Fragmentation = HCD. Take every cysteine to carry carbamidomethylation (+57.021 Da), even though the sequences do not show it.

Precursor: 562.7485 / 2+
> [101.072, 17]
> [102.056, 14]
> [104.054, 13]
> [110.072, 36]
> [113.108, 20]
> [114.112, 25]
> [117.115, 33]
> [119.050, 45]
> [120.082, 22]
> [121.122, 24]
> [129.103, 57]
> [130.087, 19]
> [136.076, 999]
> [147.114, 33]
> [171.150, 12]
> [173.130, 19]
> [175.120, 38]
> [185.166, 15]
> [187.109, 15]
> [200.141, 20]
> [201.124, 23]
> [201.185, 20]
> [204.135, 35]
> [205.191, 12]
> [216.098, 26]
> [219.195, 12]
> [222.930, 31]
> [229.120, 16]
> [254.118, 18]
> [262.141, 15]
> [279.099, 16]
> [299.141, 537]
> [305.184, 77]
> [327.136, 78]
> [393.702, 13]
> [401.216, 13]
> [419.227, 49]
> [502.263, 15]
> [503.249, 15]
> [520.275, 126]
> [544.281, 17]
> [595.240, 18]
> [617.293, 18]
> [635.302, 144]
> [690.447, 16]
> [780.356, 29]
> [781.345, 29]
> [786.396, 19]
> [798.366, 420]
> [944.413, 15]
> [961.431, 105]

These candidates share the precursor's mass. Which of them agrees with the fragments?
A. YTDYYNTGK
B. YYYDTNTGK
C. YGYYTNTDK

Select B (YYYDTNTGK).

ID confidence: 99%
Fragment matches:
y(1)+: 147.114
y(2)+: 204.135
y(3)+: 305.184
y(4)+: 419.227
y(5)+: 520.275
y(6)+: 635.302
y(7)+: 798.366
y(8)+: 961.431
b(2)+: 327.136
y(1)-H2O+: 129.103
y(1)-NH3+: 130.087
y(2)-NH3+: 187.109
y(4)-H2O+: 401.216
y(5)-H2O+: 502.263
y(5)-NH3+: 503.249
y(6)-H2O+: 617.293
y(7)-H2O+: 780.356
y(7)-NH3+: 781.345
y(8)-NH3+: 944.413
a(2)+: 299.141
int(TN): 216.098
int(YD): 279.099
immonium Y: 136.076